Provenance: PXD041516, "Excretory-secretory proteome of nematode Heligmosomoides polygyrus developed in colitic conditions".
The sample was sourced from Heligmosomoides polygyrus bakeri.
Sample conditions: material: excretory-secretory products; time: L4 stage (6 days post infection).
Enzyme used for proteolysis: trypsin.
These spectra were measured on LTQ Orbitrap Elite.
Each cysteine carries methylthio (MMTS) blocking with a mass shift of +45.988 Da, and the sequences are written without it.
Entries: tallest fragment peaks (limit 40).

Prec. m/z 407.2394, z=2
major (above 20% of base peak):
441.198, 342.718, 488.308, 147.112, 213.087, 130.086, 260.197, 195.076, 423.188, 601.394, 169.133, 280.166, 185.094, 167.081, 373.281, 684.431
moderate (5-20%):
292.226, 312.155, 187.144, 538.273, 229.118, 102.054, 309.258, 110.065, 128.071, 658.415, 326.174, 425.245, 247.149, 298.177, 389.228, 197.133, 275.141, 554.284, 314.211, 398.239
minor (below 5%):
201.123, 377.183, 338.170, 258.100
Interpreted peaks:
imm(E) 102.054
a1 128.071
y1-NH3 130.086
y1 147.112
a2 185.094
b2-H2O 195.076
internal LD-CO 201.123
b2 213.087
internal LD 229.118
y2 260.197
a3 298.177
b3 326.174
y3 373.281
prec-H2O²⁺ 398.239
b4-H2O 423.188
b4 441.198
y4 488.308
b5 554.284
y5 601.394
y6 658.415
Suggested sequence: [Delta:H(2)C(2)]-EGLDLLK
Match probability: 0.85
Mods: an acetaldehyde adduct on the N-terminus
Precursor mass error: -0.2 ppm
Matched intensity: 64%
Bond coverage: 6 of 6
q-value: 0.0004
Protein match: Enolase (HPBE_LOCUS19274, A0A183GB30)
Location: 222-228
Protein's organism: Heligmosomoides polygyrus